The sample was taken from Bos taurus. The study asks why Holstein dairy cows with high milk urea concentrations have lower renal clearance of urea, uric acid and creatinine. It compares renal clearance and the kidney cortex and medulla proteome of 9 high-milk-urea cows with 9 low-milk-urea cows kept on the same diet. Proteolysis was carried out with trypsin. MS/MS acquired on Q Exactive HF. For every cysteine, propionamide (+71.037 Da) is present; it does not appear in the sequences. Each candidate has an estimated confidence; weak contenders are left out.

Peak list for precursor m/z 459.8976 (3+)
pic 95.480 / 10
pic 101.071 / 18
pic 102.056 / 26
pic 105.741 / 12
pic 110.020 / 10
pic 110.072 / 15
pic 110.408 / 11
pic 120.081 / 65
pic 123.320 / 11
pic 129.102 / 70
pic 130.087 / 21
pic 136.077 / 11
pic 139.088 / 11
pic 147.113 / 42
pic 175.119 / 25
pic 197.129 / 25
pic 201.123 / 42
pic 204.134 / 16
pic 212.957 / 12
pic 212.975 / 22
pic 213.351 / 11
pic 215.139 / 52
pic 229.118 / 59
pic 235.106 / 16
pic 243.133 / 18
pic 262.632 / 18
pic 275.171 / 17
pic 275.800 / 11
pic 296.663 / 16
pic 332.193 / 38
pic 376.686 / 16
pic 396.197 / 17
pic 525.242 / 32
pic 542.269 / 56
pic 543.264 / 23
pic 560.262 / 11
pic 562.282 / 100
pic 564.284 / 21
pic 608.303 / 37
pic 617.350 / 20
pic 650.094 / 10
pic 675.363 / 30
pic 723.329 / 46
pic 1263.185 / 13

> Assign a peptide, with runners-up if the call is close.
QRQELDFEGQK
Reliability: very high

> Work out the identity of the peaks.
101.071 is a1; 102.056 is immonium E; 120.081 is immonium F; 129.102 is y1-18; 130.087 is y1-17; 147.113 is y1; 262.632 is b4-18^2+; 275.171 is y2; 332.193 is y3; 376.686 is b6-18^2+; 396.197 is b3-17; 525.242 is b4-17; 542.269 is b4; 608.303 is y5; 723.329 is y6

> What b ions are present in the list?
b4.

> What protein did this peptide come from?
Phosphatidylcholine transfer protein (PCTP, P02720), residues 119 to 129.